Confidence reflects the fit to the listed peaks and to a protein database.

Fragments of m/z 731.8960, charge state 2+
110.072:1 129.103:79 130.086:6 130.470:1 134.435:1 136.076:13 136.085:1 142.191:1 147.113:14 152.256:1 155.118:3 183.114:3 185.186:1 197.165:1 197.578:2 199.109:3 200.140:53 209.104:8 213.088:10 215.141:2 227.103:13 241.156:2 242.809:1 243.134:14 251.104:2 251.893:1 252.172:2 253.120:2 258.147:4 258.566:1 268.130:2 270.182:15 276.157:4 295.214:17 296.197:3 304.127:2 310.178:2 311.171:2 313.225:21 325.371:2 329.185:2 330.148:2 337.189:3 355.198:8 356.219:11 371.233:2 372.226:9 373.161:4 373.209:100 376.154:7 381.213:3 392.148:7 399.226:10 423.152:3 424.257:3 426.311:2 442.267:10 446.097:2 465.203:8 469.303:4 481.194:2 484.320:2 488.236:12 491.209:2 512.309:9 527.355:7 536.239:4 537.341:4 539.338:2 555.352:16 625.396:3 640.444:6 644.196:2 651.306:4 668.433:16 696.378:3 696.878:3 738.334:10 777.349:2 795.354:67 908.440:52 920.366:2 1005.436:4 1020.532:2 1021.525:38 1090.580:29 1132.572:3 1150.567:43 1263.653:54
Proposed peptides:
1) AKIELLGSYDPQ[Deamidated]K [99%]
Mods: deamidation on Q12
Formula: C66H107N15O22
Monoisotopic mass: 1461.7715 Da
Mass error: +4.1 ppm
Explained intensity: 84%
Cleavages seen: 12 of 12
Protein match: Low molecular weight phosphotyrosine protein phosphatase (ACP1, P24666)
Location: 112-124
Organism: Homo sapiens
Residues whose order the peaks leave open: none
Identified fragments:
y1-H2O 129.103
y1-NH3 130.086
Y immonium 136.076
y1 147.113
b2-NH3 183.114
int. PQ[Deamidated]-CO 199.109
b2 200.140
int. DP 213.088
int. IE-CO 215.141
int. PQ[Deamidated] 227.103
int. IE 243.134
int. SY 251.104
y2-H2O 258.147
y2 276.157
b3-H2O 295.214
b3-NH3 296.197
b3 313.225
y3-H2O 355.198
int. IEL 356.219
int. KIE 371.233
y3 373.209
int. YDP 376.154
int. GSYD 423.152
b4-H2O 424.257
b4 442.267
int. IELL 469.303
y4 488.236
a5 527.355
b5-H2O 537.341
b5 555.352
a6 640.444
y5 651.306
b6 668.433
y12++ 696.378
y12++ 13C 696.878
y6 738.334
y7-H2O 777.349
y7 795.354
y8 908.440
y9 1021.525
b10 1090.580
y10 1150.567
y11 1263.653

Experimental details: Source species: Homo sapiens. The enzyme used for digestion was trypsin. Method used for fragmentation: HCD.